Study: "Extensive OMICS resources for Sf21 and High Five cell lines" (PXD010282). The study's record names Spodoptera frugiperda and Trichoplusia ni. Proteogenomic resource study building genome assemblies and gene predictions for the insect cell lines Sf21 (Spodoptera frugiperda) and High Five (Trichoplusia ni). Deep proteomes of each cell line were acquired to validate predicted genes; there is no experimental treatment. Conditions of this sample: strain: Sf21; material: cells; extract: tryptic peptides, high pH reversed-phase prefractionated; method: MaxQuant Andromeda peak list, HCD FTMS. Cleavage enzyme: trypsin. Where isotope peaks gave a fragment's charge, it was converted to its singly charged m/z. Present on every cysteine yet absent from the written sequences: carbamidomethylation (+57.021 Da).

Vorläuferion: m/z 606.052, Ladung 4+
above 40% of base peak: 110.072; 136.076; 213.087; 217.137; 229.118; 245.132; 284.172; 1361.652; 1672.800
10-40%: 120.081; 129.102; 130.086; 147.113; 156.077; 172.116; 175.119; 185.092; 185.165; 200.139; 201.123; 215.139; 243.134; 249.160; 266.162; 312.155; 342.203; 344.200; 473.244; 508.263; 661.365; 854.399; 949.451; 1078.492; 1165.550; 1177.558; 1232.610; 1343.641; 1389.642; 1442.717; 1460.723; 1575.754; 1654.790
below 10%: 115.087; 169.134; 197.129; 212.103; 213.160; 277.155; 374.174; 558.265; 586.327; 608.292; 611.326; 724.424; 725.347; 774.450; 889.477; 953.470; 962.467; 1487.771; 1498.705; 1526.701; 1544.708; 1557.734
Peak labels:
immonium H 110.072
y1-H2O+ 129.102
y1-NH3+ 130.086
immonium Y 136.076
y1+ 147.113
internal PD-CO 185.092
internal LV-CO 185.165
internal VE-CO 201.123
internal PD 213.087
internal LV 213.160
internal EL-CO 215.139
a2+ 217.137
internal VE 229.118
internal EL 243.134
b2+ 245.132
internal LY-CO 249.160
y2-H2O+ 266.162
internal LY 277.155
y2+ 284.172
internal PDV 312.155
internal LVE 342.203
b3+ 344.200
b4+ 473.244
y4+ 508.263
b5+ 586.327
y11-NH3++ 608.292
y8+ 962.467
y11+ 1232.610
y12-H2O+ 1343.641
y12+ 1361.652
y13+ 1460.723
y14-H2O+ 1557.734
y14+ 1575.754
y15-H2O+ 1654.790
y15+ 1672.800
Call: MLVELYPDVEGGRPIEDSHHK (confidence 99%)
Modified residues: none | Taxon: Spodoptera frugiperda